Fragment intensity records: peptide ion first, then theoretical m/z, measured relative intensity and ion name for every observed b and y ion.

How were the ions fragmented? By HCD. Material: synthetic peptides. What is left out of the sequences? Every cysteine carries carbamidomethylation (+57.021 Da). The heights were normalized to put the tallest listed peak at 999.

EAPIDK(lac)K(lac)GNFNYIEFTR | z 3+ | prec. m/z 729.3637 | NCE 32
175.119 226 y1
201.087 197 b2
212.121 3 y3++
276.167 147 y2
298.140 101 b3
411.224 49 b4
414.716 25 y6++
423.235 388 y3
463.745 11 b7++
471.738 1 y7++
492.256 13 b8++
545.272 20 y8++
549.277 10 b9++
552.278 999 y4
630.804 8 y10++
665.362 701 y5
679.833 2 b11++
730.862 11 y11++
761.365 11 b12++
828.425 509 y6
830.920 1 y12++
882.428 13 b14++
926.483 97 b7
942.468 394 y7
983.504 14 b8
993.502 19 y15++
1089.536 101 y8
1097.547 31 b9
1203.579 48 y9
1260.601 147 y10
1358.659 15 b11
1460.717 24 y11
1521.722 4 b12

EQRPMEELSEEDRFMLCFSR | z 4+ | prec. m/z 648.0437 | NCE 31
175.119 366 y1
258.108 70 b2
285.129 23 y4++
386.176 20 b6++
409.219 53 y3
414.210 57 b3
450.698 63 b7++
497.224 12 y11+++
550.756 21 b9++
558.776 184 y8++
569.250 129 y4
616.289 71 y9++
680.810 351 y10++
682.334 133 y5
725.988 99 y17+++
737.312 48 b12++
745.332 380 y11++
771.345 104 b6
778.022 64 y18+++
788.848 999 y12++
813.375 84 y6
815.362 10 b13++
845.390 161 y13++
900.388 343 b7
909.911 164 y14++
974.432 34 y15++
1013.472 8 b8
1100.504 4 b9

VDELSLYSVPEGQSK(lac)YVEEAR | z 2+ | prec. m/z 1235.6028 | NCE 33
175.119 244 y1
246.156 157 y2
344.145 116 b3
375.199 83 y3
504.241 98 y4
544.261 133 b5
1464.697 999 y12
1650.797 218 y14

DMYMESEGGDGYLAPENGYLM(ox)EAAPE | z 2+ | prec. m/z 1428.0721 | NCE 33
148.060 24 y1
245.113 999 y2
247.075 51 b2
316.150 81 y3
410.138 93 b3
541.179 35 b4
670.221 35 b5
757.253 14 b6
886.296 10 b7
1115.366 7 b10
1172.387 18 b11
1335.450 29 b12
1448.534 13 b13
1519.572 16 b14

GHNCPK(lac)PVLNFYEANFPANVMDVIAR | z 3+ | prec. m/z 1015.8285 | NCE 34
155.069 26 b3++
175.119 73 y1
195.088 62 b2
246.156 55 y2
309.131 42 b3
359.240 52 y3
458.309 194 y4
469.161 5 b4
543.292 44 y10++
573.336 66 y5
616.826 22 y11++
668.827 3 b11++
704.376 147 y6
766.330 11 b6
803.444 72 y7
863.383 8 b7
917.487 115 y8
988.524 122 y9
1042.517 3 y18++
1085.577 999 y10
1232.646 144 y11
1346.688 124 y12
1369.177 3 y23++
1417.726 85 y13
1546.768 56 y14
1709.832 20 y15
1856.900 3 y16

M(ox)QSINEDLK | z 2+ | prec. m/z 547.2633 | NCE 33
147.113 585 y1
260.197 672 y2
276.101 345 b2
363.133 142 b3
375.224 220 y3
476.217 150 b4
504.266 126 y4
590.260 15 b5
618.309 513 y5
731.393 364 y6
818.425 999 y7
834.330 38 b7
946.484 102 y8

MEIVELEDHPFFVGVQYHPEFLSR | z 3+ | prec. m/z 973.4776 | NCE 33
175.119 80 y1
261.090 799 b2
262.151 47 y2
326.177 16 y5++
374.174 412 b3
374.703 30 y6++
375.235 36 y3
443.233 86 y7++
473.243 76 b4
522.303 111 y4
524.764 14 y8++
588.793 18 y9++
597.279 12 b10++
602.285 78 b5
638.328 15 y10++
651.346 45 y5
666.838 43 y11++
715.370 28 b6
716.373 40 y12++
744.347 13 b12++
748.399 999 y6
789.907 41 y13++
793.882 6 b13++
822.392 14 b14++
844.412 17 b7
863.441 33 y14++
885.458 285 y7
911.967 201 y15++
959.439 18 b8
980.497 124 y16++
1038.010 42 y17++
1048.521 235 y8
1096.498 67 b9
1102.532 55 y18++
1159.074 83 y19++
1176.580 207 y9
1193.551 9 b10
1223.595 96 y20++
1272.599 16 b21++
1273.129 89 y21++
1275.648 51 y10
1329.671 43 y22++
1332.670 323 y11
1340.619 19 b11
1394.193 15 y23++
1431.738 112 y12
1487.688 45 b12
1578.806 94 y13
1586.756 24 b13
1643.777 34 b14
1725.875 41 y14
1742.846 33 b15
1822.927 187 y15
1870.904 23 b16

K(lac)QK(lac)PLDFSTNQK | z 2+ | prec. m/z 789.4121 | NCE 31
147.113 108 y1
275.171 27 y2
329.182 773 b2
389.214 77 y3
476.740 2 y8++
490.262 80 y4
525.267 69 y9++
529.298 814 b3
577.294 123 y5
625.325 191 y10++
626.351 1 b4
689.354 4 y11++
724.362 193 y6
739.435 16 b5
839.389 155 y7
854.462 14 b6
952.473 85 y8
1049.526 999 y9
1088.562 11 b8
1189.610 6 b9
1249.642 282 y10
1377.701 22 y11
1431.711 4 b11

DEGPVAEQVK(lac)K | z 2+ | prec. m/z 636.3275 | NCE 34
147.113 305 y1
245.077 303 b2
302.098 95 b3
347.229 370 y2
399.151 57 b4
446.297 110 y3
485.782 246 y8++
514.293 41 y9++
569.257 31 b6
574.356 134 y4
703.398 328 y5
774.436 999 y6
873.504 273 y7
970.557 206 y8
1027.578 294 y9

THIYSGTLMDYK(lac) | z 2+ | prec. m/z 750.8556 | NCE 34
110.071 27 imm(H)
239.114 6 b2
330.161 9 b6++
421.702 65 y6++
515.261 11 b4
659.315 11 b6
842.396 999 y6
899.418 72 y7
1004.487 16 b9
1119.514 39 b10

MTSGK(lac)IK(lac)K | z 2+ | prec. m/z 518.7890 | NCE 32
147.113 241 y1
233.095 385 b2
320.127 6 b3
330.718 22 y4++
347.229 457 y2
359.229 26 y5++
377.149 11 b4
402.745 107 y6++
453.269 63 y7++
460.313 258 y3
577.265 24 b5
660.429 97 y4
690.349 9 b6
717.451 327 y5
804.483 999 y6
890.465 4 b7
905.530 498 y7